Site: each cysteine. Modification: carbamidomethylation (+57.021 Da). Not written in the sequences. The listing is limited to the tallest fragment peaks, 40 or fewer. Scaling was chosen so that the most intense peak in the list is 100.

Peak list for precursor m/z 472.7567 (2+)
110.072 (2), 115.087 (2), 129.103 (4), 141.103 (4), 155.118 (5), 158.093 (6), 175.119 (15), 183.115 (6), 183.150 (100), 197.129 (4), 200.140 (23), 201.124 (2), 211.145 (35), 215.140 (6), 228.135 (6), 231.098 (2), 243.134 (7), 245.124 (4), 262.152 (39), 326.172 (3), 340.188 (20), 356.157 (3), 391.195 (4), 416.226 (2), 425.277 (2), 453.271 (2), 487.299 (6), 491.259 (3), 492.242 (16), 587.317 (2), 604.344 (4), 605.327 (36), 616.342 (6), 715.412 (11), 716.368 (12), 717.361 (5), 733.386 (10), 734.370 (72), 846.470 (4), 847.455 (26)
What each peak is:
m/z 175.119: y1 +R
m/z 262.152: y2 +S
m/z 391.195: y3 +Q(deam)
m/z 492.242: y4 +T
m/z 605.327: y5 +L
m/z 734.370: y6 +E
m/z 847.455: y7 +L
m/z 211.145: b2 +PL
m/z 340.188: b3 +E
m/z 453.271: b4 +L
m/z 158.093: y1-NH3
m/z 245.124: y2-NH3
m/z 587.317: y5-H2O
m/z 183.150: a2
m/z 425.277: a4
m/z 197.129: internal LT-H2O
m/z 215.140: internal LT
m/z 231.098: internal TQ(deam)
m/z 243.134: internal LE
Putative peptide: PLELTQ(deam)SR - high, 99%
PTMs: deamidation on Q6; Elemental formula: C40H69N11O15; Calculated monoisotopic mass: 943.4975 Da; Precursor error: +1.5 ppm; Intensity explained: 76%; Bond coverage: 7 of 7; Protein match: 6-phosphofructo-2-kinase/fructose-2,6-bisphosphatase 3 (PFKFB3, Q16875); Species: Homo sapiens; Precursor neutral mass: 943.499 Da; Order not shown by the fragments: none

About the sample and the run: Origin (species): Homo sapiens. Proteins were cut into peptides with trypsin. Fragmentation was carried out by HCD.